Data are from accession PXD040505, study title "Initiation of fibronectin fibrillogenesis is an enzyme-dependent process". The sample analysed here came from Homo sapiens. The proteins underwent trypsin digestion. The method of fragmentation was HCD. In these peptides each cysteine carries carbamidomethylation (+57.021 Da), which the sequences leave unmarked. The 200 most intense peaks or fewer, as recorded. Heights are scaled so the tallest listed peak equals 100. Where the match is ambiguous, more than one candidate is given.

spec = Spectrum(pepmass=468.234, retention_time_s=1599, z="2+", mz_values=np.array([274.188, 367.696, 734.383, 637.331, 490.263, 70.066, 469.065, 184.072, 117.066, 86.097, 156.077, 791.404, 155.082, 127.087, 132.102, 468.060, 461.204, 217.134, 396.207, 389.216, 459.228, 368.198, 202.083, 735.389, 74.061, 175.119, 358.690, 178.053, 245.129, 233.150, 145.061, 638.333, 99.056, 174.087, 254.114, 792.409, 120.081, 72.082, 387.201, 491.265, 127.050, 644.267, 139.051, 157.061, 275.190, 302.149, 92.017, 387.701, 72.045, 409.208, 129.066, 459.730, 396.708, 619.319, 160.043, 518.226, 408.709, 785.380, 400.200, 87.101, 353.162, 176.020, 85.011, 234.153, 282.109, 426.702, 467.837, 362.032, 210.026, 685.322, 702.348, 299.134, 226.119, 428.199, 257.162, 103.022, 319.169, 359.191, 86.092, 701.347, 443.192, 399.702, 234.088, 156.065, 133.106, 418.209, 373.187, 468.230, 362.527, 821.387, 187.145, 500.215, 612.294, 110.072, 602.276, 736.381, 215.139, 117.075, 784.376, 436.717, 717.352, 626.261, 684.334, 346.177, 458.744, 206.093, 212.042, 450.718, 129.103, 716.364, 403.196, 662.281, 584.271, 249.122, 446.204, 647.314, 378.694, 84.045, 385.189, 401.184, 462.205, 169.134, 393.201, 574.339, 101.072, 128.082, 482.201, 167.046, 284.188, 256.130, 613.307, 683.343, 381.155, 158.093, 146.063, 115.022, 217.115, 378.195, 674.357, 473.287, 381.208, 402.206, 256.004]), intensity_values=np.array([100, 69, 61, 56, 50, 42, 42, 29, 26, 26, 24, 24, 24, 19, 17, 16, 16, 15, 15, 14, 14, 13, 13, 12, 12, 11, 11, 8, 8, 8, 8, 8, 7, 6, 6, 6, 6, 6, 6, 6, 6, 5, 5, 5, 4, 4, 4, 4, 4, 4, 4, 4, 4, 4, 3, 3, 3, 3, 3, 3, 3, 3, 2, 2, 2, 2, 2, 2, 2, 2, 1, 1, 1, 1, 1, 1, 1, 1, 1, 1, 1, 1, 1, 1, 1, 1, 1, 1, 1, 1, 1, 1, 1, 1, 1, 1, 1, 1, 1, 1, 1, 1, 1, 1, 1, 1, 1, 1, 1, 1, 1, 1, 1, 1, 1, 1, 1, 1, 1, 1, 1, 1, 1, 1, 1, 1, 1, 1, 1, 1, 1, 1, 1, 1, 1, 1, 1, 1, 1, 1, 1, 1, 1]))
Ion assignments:
ion	m/z
y(1) +R	175.119
y(2) +V	274.188
y(3) +D	389.216
y(4) +T	490.263
y(5) +F	637.331
y(5)++	319.169
y(6) +P	734.383
y(6)++	367.696
y(7) +G	791.404
y(7)++	396.207
b(2) +GS	145.061
b(3) +G	202.083
b(4) +P	299.134
b(5) +F	446.204
b(7) +TD	662.281
y(1)-NH3	158.093
y(2)-NH3	257.162
y(5)-H2O	619.319
y(6)-NH3	717.352
y(6)-H2O++	358.690
y(7)-H2O++	387.201
b(2)-H2O	127.050
b(3)-H2O	184.072
b(7)-H2O	644.267
a(2)	117.066
a(3)	174.087
a(5)	418.209
p-H2O++	459.228
p++	468.230
int GP-CO	127.087
int GP	155.082
int PF-CO	217.134
int PF	245.129
int FT	249.122
int GPF	302.149
int PFT	346.177
int GPFT	403.196
int PFTD	461.204
Imm-P	70.066
Imm-V	72.082
Imm-T	74.061
Imm-F	120.081
b(2) 13C	146.063
y(2) 13C	275.190
y(6)-H2O++ 13C	359.191
y(6)++ 13C	368.198
y(7)-H2O++ 13C	387.701
y(7)++ 13C	396.708
p-H2O++ 13C	459.730
int PFTD 13C	462.205
y(4) 13C	491.265
y(5) 13C	638.333
y(6) 13C	735.389
y(7) 13C	792.409
Peptide candidates:
* GSGPFTDVR, 99%
Mods: none
Share of listed intensity explained: 73%
Cleavages seen: 7 of 8
Protein: Fibronectin (FN1, P02751)
Protein positions: 282-290
Peptide ends: one end was not made by the enzyme
Residues the ladder does not order: G1-S2